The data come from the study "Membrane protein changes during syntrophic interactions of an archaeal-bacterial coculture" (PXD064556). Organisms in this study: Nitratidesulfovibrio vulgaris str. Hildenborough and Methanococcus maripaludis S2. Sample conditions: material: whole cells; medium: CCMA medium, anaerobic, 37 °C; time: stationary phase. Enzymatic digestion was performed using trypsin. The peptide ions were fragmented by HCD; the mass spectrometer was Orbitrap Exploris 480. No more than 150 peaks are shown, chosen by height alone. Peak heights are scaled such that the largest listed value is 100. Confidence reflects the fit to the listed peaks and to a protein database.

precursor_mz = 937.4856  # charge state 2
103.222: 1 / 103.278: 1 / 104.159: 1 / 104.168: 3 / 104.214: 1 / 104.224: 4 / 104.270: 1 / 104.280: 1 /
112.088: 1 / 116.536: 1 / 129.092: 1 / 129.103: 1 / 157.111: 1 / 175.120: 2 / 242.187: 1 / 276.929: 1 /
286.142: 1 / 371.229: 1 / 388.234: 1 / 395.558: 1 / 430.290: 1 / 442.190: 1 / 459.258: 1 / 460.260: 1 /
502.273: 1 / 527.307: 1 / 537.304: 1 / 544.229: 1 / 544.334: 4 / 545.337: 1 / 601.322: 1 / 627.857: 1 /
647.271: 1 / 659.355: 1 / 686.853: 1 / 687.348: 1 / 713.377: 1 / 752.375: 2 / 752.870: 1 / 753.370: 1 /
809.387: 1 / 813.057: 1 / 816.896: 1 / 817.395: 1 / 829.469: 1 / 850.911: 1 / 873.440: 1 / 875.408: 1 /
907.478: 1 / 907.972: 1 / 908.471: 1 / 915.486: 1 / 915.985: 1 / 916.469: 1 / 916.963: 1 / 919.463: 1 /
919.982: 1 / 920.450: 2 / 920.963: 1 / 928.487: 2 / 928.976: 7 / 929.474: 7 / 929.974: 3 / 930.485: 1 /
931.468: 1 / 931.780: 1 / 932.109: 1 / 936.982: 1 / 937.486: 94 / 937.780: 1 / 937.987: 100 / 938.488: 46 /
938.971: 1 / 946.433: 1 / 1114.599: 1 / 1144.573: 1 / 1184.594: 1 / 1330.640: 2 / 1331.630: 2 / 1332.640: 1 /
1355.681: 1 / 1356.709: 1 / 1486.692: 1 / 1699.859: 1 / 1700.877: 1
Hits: {"LKEMGNSGEVVADNVRR": "near certain"}
Modifications: none; Chemical formula: C76H132N26O27S; Calculated monoisotopic mass: 1872.9476 Da; Matched intensity: 90%; Backbone bonds with an ion: 12 of 16; From protein: TolQ protein (tolQ-2, Q726K8); Residues: 90-106; Taxon: Nitratidesulfovibrio vulgaris; Order not shown by the fragments: L1-K2, G5-N6, G8-E9, V15-R16
Ions assigned: 112.09: R-NH3 immonium, 175.12: y1, 242.19: b2, 286.14: internal-GEV, 371.23: b3, 430.29: y3, 502.27: b4, 527.31: y4-NH3, 544.33: y4, 545.34: y4+i, 601.32: y11²⁺, 659.36: y5, 686.85: y13²⁺, 713.38: y6-NH3, 752.38: y14²⁺, 752.87: y14²⁺+i, 753.37: y14²⁺+2i, 816.90: y15²⁺, 817.40: y15²⁺+i, 829.47: y7, 928.49: p-H2O²⁺, 928.98: p-NH3²⁺, 929.47: p-NH3²⁺+i, 929.97: p-NH3²⁺+2i, 937.49: p²⁺, 937.99: p²⁺+i, 938.49: p²⁺+2i, 946.43: b9, 1114.60: y10, 1144.57: b11, 1184.59: y11-NH3, 1330.64: b13, 1355.68: y13-NH3, 1699.86: b16